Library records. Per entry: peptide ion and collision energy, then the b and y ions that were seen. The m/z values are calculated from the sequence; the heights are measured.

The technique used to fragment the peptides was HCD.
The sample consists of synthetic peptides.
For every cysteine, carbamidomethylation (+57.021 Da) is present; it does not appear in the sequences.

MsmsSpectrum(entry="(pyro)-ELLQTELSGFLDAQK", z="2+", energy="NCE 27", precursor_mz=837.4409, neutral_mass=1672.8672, MZ=np.array([1336.674,1208.616,1107.568,1100.562,978.525,896.472,865.441,809.440,778.409,725.383,721.388,696.356,668.841,574.320,567.314,466.266,461.235,346.208,338.207,275.171,225.123,147.113]), ab=np.array([3,67,41,3,81,8,100,20,66,3,15,22,10,25,35,36,36,20,29,9,2,11]), ann=["y12","y11","y10","b10","y9","b8","y8","b7","y7","y13^2","y6","b6","y12^2","y5","b5","b4","y4","y3","b3","y2","b2","y1"])

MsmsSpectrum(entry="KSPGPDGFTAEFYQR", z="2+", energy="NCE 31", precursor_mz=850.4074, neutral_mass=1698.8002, MZ=np.array([1571.713,1484.680,1387.628,1330.606,1234.574,1233.553,1118.526,1061.505,958.463,914.437,813.389,786.360,742.844,742.352,694.318,665.807,613.309,582.288,466.241,303.178,216.134,175.119]), ab=np.array([2,5,10,8,2,6,23,6,3,15,7,12,100,5,8,18,5,3,3,1,2,4]), ann=["y14","y13","y12","y11","b12","y10","y9","y8","b10","y7","y6","y14^2","y13^2","y5","y12^2","y11^2","y4","b6","y3","y2","b2","y1"])

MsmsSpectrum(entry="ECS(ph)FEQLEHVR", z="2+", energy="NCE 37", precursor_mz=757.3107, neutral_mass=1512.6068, MZ=np.array([1057.542,910.474,781.432,653.373,540.289,529.275,455.741,411.246,290.081,274.187,175.119]), ab=np.array([34,76,100,77,73,4,3,78,10,35,51]), ann=["y8","y7","y6","y5","y4","y8^2","y7^2","y3","b2","y2","y1"])

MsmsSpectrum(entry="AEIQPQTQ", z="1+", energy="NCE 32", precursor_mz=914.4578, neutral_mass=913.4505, MZ=np.array([768.389,601.294,473.235,442.230,376.183,314.171,248.124,201.087,147.076]), ab=np.array([3,2,100,5,5,11,21,16,4]), ann=["b7","y5","y4","b4","y3","b3","y2","b2","y1"])

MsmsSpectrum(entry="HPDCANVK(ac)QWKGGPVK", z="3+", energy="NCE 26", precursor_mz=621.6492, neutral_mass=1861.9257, MZ=np.array([1278.568,1168.684,1092.489,1069.615,964.431,899.510,863.441,858.917,814.914,794.325,771.451,760.857,757.401,732.346,695.257,677.385,641.867,639.788,585.372,584.846,581.214,535.311,482.719,457.277,450.259,400.255,386.229,350.146,348.132,343.234,246.181,235.119,147.113]), ab=np.array([6,2,10,11,9,23,100,14,57,16,18,14,20,1,11,4,2,3,12,5,1,9,7,14,4,3,4,3,2,1,1,33,23]), ann=["b10","y10","b9","y9","b8","y8","y15^2","b15^2","y14^2","b7","y7","b13^2","y13^2","b12^2","b6","y12^2","y11^2","b10^2","y6","y10^2","b5","y9^2","b8^2","y5","y8^2","y4","y7^2","b3","b6^2","y3","y2","b2","y1"])

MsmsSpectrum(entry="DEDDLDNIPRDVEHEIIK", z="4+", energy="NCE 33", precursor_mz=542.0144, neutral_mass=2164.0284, MZ=np.array([1235.674,982.520,903.473,867.493,845.960,789.418,768.425,731.904,674.883,639.382,618.341,602.651,569.814,564.309,526.614,502.324,488.272,475.131,450.258,434.250,412.563,373.281,360.104,320.195,260.197,245.077,147.113]), ab=np.array([1,1,3,1,31,100,4,47,21,10,86,2,4,9,14,7,3,5,4,4,4,10,7,6,15,46,19]), ann=["y10","y8","y15^2","y7","y14^2","y13^2","y6","y12^2","y11^2","y5","y10^2","y15^3","y9^2","y14^3","y13^3","y4","y12^3","b4","y11^3","y7^2","y10^3","y3","b3","y5^2","y2","b2","y1"])

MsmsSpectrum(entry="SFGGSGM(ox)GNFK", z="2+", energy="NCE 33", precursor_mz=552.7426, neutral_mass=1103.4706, MZ=np.array([870.377,813.356,756.334,669.302,612.281,509.227,465.246,435.692,408.224,407.182,378.671,349.151,335.155,294.181,292.129,235.108,147.113]), ab=np.array([100,17,13,18,5,4,19,3,4,1,4,2,1,25,8,38,10]), ann=["y9","y8","y7","y6","y5","y10^2","y4","y9^2","y3","y8^2","y7^2","b4","y6^2","y2","b3","b2","y1"])